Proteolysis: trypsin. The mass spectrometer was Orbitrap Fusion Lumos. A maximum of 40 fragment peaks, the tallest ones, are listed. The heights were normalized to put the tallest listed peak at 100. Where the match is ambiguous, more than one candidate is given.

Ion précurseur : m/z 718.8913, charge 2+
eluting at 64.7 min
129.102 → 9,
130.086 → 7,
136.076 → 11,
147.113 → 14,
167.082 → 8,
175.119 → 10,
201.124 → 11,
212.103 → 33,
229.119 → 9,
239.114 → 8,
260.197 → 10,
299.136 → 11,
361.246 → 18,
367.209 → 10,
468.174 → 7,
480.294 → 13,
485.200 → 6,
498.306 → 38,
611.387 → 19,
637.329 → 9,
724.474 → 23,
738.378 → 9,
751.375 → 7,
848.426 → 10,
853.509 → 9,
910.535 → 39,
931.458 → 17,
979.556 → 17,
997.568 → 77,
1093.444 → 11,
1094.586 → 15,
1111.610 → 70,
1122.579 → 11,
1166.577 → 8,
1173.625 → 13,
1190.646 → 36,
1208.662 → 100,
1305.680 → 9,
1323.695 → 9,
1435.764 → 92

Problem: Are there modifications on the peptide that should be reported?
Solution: No modification to report.

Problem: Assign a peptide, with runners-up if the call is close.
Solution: IDPNSGELLHTLK
Match confidence: secure, 99%

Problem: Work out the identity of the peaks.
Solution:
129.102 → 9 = y1-H2O,
130.086 → 7 = y1-NH3,
136.076 → 11 = none,
147.113 → 14 = y1,
167.082 → 8 = none,
175.119 → 10 = none,
201.124 → 11 = a2,
212.103 → 33 = internal-PN,
229.119 → 9 = b2,
239.114 → 8 = internal-HT,
260.197 → 10 = y2,
299.136 → 11 = internal-PNS,
361.246 → 18 = y3,
367.209 → 10 = none,
468.174 → 7 = none,
480.294 → 13 = y4-H2O,
485.200 → 6 = internal-PNSGE,
498.306 → 38 = y4,
611.387 → 19 = y5,
637.329 → 9 = b12-NH3++,
724.474 → 23 = y6,
738.378 → 9 = none,
751.375 → 7 = none,
848.426 → 10 = none,
853.509 → 9 = y7,
910.535 → 39 = y8,
931.458 → 17 = none,
979.556 → 17 = y9-H2O,
997.568 → 77 = y9,
1093.444 → 11 = none,
1094.586 → 15 = y10-NH3,
1111.610 → 70 = y10,
1122.579 → 11 = none,
1166.577 → 8 = none,
1173.625 → 13 = none,
1190.646 → 36 = y11-H2O,
1208.662 → 100 = y11,
1305.680 → 9 = y12-H2O,
1323.695 → 9 = y12,
1435.764 → 92 = none

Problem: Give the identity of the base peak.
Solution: The m/z 1208.662 peak is y11, meaning the last 11 residues (PNSGELLHTLK), charge 1+.